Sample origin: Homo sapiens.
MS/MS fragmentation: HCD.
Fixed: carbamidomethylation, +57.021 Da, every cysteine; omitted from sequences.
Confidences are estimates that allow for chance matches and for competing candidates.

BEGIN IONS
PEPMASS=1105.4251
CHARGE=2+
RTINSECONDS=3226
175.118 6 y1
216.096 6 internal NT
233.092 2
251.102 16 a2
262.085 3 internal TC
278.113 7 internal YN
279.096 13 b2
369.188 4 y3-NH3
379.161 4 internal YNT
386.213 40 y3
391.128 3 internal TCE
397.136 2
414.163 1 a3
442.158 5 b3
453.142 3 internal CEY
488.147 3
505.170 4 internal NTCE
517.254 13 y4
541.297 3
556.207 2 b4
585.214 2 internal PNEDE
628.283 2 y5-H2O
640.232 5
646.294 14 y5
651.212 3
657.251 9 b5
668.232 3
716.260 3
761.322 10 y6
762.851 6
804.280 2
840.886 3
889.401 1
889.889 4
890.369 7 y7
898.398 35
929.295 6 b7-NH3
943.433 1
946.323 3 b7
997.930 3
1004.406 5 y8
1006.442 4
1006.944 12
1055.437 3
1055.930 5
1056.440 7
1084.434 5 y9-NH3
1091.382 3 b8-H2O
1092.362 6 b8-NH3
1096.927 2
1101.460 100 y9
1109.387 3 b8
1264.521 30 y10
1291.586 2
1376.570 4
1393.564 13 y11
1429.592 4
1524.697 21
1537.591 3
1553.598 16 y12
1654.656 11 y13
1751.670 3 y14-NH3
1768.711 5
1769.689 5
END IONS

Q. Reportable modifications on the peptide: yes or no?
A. None.

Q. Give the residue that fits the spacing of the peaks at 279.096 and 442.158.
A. The difference is 163.062, which corresponds to tyrosine (Y), residue mass 163.063.

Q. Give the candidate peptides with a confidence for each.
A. DYYNTCEYPNEDEMPNR
ID confidence: 99%

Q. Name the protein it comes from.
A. Serrate RNA effector molecule homolog (SRRT, Q9BXP5), residues 623 to 639.

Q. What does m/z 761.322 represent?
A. The ion y6 gives the peak at m/z 761.322; it corresponds to the last 6 residues (DEMPNR), charge 1+.

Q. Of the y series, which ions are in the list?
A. y1, y3, y4, y5, y6, y7, y8, y9, y10, y11, y12 and y13.

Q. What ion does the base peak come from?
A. m/z: 1101.460 | Ion: y9 | Description: the last 9 residues (PNEDEMPNR), charge 1+